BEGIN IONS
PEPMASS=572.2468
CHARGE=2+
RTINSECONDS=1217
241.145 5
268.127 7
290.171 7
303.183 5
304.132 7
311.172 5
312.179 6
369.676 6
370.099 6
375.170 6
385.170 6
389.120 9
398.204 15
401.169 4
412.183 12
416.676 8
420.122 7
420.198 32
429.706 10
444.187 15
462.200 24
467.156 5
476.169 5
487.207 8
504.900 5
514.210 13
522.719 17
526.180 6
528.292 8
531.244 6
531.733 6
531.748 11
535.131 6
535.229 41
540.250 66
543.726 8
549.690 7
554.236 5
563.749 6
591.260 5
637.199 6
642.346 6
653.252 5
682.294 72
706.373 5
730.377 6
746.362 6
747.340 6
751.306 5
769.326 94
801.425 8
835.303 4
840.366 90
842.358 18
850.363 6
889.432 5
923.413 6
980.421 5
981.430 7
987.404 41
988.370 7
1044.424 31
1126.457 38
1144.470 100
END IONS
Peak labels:
420.198 → y3
535.229 → y4
682.294 → y5
769.326 → y6
385.170 → y6++
840.366 → y7
987.404 → y8
1044.424 → y9
522.719 → y9++
304.132 → b3
375.170 → b4
462.200 → b5
980.421 → y9-CH4SO
514.210 → y9-NH3++
311.172 → b4-CH4SO
398.204 → b5-CH4SO
444.187 → b5-H2O
591.260 → b6-H2O
540.250 → p-CH4SO++
Suggested sequence: VGM[Oxidation]ASFDMNR - near certain
Monoisotopic mass: 1142.4849 Da; Precursor mass error: -5.1 ppm; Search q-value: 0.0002; Species: Caulobacter vibrioides; Measured neutral mass: 1142.479 Da

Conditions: The sample was obtained from Caulobacter vibrioides NA1000. Conditions of this sample: strain: NA1000; medium: PYE. Proteins were cut into peptides with trypsin. The peptides were measured on timsTOF Pro.